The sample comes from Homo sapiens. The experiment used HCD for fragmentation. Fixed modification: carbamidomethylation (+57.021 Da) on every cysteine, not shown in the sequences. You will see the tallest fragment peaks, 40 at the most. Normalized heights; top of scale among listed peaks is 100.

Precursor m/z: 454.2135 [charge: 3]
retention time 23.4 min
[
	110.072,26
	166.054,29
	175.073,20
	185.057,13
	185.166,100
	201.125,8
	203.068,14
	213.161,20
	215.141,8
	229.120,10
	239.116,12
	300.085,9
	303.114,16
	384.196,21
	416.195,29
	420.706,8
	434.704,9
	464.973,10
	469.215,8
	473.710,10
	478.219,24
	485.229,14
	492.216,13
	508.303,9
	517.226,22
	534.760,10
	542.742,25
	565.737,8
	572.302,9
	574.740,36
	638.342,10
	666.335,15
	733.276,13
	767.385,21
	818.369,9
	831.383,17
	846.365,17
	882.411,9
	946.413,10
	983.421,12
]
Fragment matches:
- y1 +M[Oxidation], 166.05
- y2 +H, 303.11
- y3 +L, 416.20
- y4 +R, 572.30
- y7 +GSD, 831.38
- y8 +D, 946.41
- y8^2, 473.71
- y9^2 +S, 517.23
- y10^2 +D, 574.74
- b2 +VL, 213.16
- y2-CH4SO, 239.12
- y4-CH4SO, 508.30
- y7-CH4SO, 767.39
- y8-CH4SO, 882.41
- y9-CH4SO^2, 485.23
- y10-CH4SO^2, 542.74
- y10-H2O^2, 565.74
- a2, 185.17
- int(DS-CO), 175.07
- int(DS-H2O), 185.06
- int(LD-CO), 201.13
- int(DS), 203.07
- int(LD), 229.12
- immonium H, 110.07
Matches:
1. VLDSDGSDRLHM[Oxidation], probability 99%
Elemental formula: C54H89N17O22S
Explained intensity: 71%